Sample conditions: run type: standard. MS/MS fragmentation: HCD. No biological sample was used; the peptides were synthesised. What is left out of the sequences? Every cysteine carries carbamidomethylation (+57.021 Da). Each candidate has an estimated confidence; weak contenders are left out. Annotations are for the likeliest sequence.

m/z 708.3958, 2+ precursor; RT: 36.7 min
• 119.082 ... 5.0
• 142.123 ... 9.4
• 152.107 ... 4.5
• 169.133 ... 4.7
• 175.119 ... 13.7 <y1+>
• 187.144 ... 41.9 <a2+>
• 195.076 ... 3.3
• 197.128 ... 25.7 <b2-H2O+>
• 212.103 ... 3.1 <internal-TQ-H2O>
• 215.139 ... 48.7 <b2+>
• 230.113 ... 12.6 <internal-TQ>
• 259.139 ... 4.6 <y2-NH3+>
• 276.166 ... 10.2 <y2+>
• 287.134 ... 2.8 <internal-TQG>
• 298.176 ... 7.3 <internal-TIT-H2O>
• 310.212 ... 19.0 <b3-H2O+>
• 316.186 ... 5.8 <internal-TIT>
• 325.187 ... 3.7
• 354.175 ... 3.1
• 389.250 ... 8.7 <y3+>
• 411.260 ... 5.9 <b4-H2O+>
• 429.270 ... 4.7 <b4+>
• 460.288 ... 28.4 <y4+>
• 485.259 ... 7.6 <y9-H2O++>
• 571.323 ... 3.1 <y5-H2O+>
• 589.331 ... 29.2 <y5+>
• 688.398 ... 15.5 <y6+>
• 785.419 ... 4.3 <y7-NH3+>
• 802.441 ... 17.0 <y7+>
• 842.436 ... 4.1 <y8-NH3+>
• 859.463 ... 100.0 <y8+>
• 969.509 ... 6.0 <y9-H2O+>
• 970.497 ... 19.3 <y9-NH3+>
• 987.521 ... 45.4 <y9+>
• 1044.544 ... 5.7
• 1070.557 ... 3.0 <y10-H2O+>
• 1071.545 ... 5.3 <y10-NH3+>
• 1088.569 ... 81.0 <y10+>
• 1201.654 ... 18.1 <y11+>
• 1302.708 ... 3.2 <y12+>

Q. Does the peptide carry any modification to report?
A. No, none.

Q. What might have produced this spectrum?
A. LTITQGNVEALTR
Assignment confidence: confident
Lower-ranked matches: none in contention